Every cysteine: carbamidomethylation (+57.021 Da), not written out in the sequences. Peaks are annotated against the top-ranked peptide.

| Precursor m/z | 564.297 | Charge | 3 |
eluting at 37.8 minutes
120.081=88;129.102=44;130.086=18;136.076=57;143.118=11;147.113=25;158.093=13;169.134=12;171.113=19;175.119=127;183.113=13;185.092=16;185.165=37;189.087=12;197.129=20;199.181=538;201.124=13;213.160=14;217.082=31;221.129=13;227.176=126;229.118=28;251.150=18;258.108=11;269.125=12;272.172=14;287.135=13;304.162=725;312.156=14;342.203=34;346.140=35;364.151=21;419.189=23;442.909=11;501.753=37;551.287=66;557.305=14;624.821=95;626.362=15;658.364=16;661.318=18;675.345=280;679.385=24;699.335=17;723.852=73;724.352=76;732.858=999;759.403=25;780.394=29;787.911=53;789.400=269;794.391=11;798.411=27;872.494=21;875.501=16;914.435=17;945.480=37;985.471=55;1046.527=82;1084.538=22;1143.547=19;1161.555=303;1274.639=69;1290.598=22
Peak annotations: 732.86: y12(2+), 304.16: y2, 199.18: a2, 675.35: y11(2+), 789.40: y13(2+), 175.12: y1, 227.18: b2, 624.82: y10(2+), 120.08: Imm-F, 724.35: y12-NH3(2+), 723.85: y12-H2O(2+), 551.29: y9(2+), 985.47: y8-NH3, 501.75: y8(2+), 346.14: int(DTF-H2O), 342.20: b3, 217.08: int(DT), 780.39: y13-H2O(2+), 229.12: int(ID), 419.19: y3, 1084.54: y9-NH3, 364.15: int(DTF), 171.11: int(VA), 661.32: y5, 914.44: y7-NH3, 158.09: y1-NH3, 201.12: int(ID-CO), 287.14: y2-NH3, 189.09: int(DT-CO), 143.12: int(VA-CO)
Likeliest peptide: IIDTFVANRIEDER, confident
PTMs: none
Monoisotopic mass: 1689.8686 Da
Matched intensity: 78%
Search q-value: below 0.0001
Protein: Nitrite/sulfite reductase (cysI1, Q0K7E6)
Taxon: Cupriavidus necator
Measured neutral mass: 1689.869 Da

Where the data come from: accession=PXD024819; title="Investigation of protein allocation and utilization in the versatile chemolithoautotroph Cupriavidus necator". Sample origin: Cupriavidus necator H16. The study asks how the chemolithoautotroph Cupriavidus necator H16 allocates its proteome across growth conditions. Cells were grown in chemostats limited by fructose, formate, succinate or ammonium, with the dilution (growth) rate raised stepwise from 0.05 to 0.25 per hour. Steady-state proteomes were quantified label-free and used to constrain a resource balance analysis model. Experimental condition: strain: H16 (DSM 428); genome: GCA_000009285.2; material: whole cells; setting: chemostat steady state; medium: minimal medium, ammonium limitation (fructose carbon source); dilution rate: 0.20 per hour. Protease: trypsin. Fragment spectra were generated by HCD and measured on Q Exactive HF.